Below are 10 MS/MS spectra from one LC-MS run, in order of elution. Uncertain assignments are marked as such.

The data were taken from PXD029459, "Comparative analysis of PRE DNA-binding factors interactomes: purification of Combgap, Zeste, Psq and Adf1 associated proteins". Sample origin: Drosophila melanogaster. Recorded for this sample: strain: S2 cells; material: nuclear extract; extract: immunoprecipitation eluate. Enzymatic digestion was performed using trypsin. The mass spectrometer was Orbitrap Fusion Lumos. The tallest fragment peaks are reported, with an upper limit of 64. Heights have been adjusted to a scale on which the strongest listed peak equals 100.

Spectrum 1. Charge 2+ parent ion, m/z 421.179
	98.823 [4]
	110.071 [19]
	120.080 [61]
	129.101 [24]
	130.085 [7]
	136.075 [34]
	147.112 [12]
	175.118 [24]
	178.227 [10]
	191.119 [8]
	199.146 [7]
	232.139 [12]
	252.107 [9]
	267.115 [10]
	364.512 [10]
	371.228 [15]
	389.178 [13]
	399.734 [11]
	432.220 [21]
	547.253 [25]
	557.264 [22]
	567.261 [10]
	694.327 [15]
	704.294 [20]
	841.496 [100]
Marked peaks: y1 +R at 175.12, y2 +G at 232.14, y4 +AE at 432.22, y5 +D at 547.25, y6 +F at 694.33, a2 at 267.12, prec-64^2 at 389.18, F immonium at 120.08
Ranking:
- M(+15.99)FDAEGR: 95%
Bond coverage: 5 of 6

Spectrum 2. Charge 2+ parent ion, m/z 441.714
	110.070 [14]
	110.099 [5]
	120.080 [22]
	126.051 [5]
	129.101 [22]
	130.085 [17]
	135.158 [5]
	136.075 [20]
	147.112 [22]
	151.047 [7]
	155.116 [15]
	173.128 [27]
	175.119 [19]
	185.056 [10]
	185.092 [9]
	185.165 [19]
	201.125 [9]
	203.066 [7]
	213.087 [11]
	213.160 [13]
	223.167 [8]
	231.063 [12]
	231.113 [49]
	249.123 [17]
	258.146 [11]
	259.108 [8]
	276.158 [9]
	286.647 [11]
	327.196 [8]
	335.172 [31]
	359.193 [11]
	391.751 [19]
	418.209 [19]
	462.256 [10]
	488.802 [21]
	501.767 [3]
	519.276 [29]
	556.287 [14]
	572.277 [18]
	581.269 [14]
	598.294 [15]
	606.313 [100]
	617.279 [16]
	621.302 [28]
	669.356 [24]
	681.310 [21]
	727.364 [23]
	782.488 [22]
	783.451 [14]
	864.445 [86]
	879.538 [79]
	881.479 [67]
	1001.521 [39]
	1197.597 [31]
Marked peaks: y1 +K at 147.11, y2 +E at 276.16, y4 +SV at 462.26, y5 +G at 519.28, y6 +S at 606.31, y1-18 at 129.10, y1-17 at 130.09, y2-18 at 258.15, b2-18 at 259.11, a2 at 249.12, F immonium at 120.08
Ranking:
- EFSGSVEK: 90%
Bond coverage: 5 of 7

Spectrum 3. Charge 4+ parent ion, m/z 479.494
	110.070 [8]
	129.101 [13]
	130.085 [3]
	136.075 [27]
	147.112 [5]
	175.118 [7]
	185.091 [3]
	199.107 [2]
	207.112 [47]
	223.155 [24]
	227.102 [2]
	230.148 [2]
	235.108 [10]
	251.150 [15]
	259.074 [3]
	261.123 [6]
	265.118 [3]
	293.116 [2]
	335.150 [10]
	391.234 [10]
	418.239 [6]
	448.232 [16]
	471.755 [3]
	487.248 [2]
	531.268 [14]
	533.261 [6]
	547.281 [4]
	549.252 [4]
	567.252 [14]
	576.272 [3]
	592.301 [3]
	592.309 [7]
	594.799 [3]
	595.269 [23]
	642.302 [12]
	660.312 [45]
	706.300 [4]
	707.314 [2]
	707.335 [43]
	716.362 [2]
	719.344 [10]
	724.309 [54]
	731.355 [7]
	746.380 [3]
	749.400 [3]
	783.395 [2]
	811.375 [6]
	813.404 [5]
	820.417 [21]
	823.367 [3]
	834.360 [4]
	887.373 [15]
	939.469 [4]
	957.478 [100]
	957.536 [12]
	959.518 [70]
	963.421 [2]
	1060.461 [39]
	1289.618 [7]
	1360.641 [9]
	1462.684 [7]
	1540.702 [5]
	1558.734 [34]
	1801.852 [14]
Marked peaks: none
Ranking: unidentified

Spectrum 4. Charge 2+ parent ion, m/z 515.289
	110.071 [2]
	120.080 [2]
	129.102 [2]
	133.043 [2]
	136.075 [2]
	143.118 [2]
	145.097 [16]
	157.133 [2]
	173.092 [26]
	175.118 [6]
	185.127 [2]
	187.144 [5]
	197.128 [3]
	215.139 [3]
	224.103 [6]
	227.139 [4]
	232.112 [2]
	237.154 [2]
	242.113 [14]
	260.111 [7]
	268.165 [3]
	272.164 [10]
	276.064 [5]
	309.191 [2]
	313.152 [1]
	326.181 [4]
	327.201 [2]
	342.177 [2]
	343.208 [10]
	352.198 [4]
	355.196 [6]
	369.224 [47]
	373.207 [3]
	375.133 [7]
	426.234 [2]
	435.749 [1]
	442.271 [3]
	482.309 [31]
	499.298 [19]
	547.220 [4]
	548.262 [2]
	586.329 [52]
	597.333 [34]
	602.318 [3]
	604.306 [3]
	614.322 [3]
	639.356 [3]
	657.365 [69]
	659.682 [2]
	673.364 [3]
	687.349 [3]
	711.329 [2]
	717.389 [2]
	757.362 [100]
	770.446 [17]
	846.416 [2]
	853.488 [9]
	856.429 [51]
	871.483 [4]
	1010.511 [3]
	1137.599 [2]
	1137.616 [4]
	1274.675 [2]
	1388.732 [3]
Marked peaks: none
Ranking: unidentified

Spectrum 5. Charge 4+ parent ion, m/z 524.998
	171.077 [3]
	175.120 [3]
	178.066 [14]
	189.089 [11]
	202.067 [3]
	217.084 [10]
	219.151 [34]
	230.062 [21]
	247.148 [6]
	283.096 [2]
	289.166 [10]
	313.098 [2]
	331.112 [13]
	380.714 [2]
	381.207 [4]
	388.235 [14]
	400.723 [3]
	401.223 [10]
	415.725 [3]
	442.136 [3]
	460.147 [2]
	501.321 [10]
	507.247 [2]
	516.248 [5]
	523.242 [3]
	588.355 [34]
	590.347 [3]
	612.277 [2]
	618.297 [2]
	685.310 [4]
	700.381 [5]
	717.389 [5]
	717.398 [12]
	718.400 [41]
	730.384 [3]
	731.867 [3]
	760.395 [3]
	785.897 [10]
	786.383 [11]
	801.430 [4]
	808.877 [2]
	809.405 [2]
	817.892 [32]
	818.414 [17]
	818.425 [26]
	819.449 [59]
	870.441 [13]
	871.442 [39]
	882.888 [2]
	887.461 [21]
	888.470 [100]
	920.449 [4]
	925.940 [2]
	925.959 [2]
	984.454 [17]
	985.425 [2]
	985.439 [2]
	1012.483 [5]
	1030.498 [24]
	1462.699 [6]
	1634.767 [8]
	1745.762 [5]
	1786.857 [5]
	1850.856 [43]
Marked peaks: y5 at 685.31, y8 +PTT at 984.45, y13 at 1462.70, y13^2 at 731.87, y15 +GD at 1634.77, y15^2 at 817.89, y17 +SE at 1850.86, y17^2 at 925.94, b2 +FV at 247.15, b10 at 985.44, y15-64^2 at 785.90, y15-18^2 at 808.88, y17-64 at 1786.86, a2 at 219.15
Ranking:
- FVSEGDGGHVKPTTFTM(+15.99)RD: 90%
Bond coverage: 6 of 18

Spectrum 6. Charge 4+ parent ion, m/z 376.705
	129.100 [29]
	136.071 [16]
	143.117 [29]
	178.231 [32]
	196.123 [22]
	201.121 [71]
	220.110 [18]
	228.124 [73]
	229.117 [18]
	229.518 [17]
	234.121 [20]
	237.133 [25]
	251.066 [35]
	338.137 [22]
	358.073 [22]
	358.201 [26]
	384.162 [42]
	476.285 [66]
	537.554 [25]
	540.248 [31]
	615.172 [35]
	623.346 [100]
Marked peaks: y4 at 476.29, y5 +F at 623.35, b2 +VH at 237.13, b3 +M(+15.99) at 384.16
Ranking:
- VHM(+15.99)VGIDIFSNKK: 85%
- something else: 15%
Bond coverage: 4 of 12

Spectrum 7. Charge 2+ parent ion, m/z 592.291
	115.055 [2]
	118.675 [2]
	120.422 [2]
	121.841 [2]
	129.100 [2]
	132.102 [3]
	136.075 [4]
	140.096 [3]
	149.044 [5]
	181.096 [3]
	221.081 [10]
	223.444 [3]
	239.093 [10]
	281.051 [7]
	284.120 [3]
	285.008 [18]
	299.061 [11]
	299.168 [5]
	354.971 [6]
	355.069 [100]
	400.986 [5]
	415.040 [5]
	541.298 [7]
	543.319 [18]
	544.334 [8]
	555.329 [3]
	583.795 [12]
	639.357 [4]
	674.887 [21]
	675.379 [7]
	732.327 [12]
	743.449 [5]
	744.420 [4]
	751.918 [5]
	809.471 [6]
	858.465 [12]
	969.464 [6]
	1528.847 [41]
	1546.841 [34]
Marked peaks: none
Ranking: unidentified

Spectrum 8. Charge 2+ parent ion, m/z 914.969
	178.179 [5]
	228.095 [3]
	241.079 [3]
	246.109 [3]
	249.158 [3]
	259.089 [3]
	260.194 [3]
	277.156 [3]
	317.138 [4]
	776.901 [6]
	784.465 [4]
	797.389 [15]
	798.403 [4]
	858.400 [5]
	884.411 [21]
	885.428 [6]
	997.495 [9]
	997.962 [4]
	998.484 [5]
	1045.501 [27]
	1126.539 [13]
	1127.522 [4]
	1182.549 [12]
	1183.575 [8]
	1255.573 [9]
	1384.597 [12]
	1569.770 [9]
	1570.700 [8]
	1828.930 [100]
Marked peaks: y2 +IK at 260.19, y9 at 1045.50, y10 +H at 1182.55, y14^2 at 776.90, b2 +IY at 277.16, b14 at 1569.77, a2 at 249.16, prec at 1828.93
Ranking:
- IYVASIHPDLSEEDIK: 90%
Bond coverage: 4 of 15
Another precursor seems to contribute: SSAAEEEEISPNEYFK, 2+, precursor 915.41. Ions: b3 at 246.11, y6 at 797.39, y7 at 884.41, y8 at 997.50, y9 at 1126.54

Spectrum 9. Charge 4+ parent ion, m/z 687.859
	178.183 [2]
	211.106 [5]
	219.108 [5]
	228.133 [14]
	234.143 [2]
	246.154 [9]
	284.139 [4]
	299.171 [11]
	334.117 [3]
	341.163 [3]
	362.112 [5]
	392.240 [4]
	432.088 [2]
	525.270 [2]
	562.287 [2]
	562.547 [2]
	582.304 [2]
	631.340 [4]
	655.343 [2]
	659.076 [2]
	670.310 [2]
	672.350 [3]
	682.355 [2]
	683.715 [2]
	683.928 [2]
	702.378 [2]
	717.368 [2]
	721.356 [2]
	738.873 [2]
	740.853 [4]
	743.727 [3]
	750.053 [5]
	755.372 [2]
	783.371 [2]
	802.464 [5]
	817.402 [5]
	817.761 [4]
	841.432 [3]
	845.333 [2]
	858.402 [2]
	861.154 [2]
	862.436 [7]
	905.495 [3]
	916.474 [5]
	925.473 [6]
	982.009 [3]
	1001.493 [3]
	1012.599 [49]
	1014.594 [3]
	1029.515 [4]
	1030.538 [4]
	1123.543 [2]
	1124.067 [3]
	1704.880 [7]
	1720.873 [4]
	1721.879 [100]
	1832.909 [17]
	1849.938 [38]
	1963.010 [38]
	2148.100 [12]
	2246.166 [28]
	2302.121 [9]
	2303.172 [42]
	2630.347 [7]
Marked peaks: y2 +AR at 246.15, y6 at 721.36, y16 at 1721.88, y17 +Q at 1849.94, y17^2 at 925.47, y18 +L at 1963.01, y18^2 at 982.01, y20 +PW at 2246.17, y21 +G at 2303.17, b2 +VQ at 228.13, b3 +A at 299.17, y17-17 at 1832.91, y17-18^2 at 916.47, b2-17 at 211.11, b6-18 at 582.30, int PW at 284.14
Ranking:
- VQAFGPWLQPGVRPNAATHFNVDAR: 90%
Bond coverage: 9 of 24

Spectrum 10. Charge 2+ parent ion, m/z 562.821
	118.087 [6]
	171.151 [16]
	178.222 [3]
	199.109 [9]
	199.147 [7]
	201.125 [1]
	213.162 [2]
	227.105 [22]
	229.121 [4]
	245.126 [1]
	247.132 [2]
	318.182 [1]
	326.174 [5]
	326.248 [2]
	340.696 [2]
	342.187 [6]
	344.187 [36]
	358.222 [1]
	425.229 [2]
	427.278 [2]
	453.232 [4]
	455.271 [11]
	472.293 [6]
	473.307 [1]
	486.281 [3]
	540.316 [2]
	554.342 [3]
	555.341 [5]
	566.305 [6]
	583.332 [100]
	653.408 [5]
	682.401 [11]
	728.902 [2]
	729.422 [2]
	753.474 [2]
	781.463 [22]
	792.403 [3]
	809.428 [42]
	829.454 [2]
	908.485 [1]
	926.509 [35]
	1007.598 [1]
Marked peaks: none
Ranking: none found